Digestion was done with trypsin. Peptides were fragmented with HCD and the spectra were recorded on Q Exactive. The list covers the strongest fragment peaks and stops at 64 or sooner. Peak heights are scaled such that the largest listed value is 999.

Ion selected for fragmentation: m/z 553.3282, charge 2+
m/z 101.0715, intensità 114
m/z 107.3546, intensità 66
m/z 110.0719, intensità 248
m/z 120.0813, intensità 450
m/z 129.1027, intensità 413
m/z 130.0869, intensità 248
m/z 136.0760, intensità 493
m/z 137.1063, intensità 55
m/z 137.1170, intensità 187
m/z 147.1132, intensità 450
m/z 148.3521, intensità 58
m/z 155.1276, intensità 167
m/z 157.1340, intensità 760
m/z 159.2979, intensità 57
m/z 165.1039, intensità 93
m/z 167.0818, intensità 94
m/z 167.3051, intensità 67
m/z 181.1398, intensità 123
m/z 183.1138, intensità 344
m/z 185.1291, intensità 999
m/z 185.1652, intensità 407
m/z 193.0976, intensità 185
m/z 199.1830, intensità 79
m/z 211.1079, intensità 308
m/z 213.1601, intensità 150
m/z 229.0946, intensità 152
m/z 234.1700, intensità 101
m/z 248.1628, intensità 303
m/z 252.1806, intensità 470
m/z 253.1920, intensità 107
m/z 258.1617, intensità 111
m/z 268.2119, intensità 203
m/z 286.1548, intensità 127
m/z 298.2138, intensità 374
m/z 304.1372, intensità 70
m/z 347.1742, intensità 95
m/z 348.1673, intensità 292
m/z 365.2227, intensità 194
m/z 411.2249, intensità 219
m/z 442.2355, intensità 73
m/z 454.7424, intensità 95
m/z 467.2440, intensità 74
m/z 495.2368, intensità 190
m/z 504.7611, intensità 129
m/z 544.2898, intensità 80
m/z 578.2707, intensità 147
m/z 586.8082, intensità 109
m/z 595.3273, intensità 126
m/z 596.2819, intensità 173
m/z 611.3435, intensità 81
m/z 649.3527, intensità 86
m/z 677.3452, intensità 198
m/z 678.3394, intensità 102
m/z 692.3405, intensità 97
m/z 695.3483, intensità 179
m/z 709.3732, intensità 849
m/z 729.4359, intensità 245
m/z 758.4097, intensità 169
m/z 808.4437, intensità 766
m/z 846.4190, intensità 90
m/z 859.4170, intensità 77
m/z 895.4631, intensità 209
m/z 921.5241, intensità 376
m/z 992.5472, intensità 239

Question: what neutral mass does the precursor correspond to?
Multiplying (m/z − 1.00728) by 2 gives a neutral mass of 1104.642 Da.

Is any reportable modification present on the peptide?
Yes. Modification list: a heavy SILAC label on K10.

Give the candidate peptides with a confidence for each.
LALVNNTQPK[Label:13C(6)15N(2)]
P(correct): 99%
Alternatives: none

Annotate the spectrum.
155.13 y1 | 252.18 y2 | 595.33 y5 | 709.37 y6 | 808.44 y7 | 921.52 y8 | 185.13 b2 | 298.21 b3 | 137.12 y1-H2O | 234.17 y2-H2O | 157.13 a2 | 101.07 Imm-Q

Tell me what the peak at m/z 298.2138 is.
The peak at m/z 298.2138 is assigned to b3, which represents the first 3 residues (LAL), charge 1+.

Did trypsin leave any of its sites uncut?
Zero.

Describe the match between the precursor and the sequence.
Against the calculated m/z of 553.3264, the error is +3.2 ppm.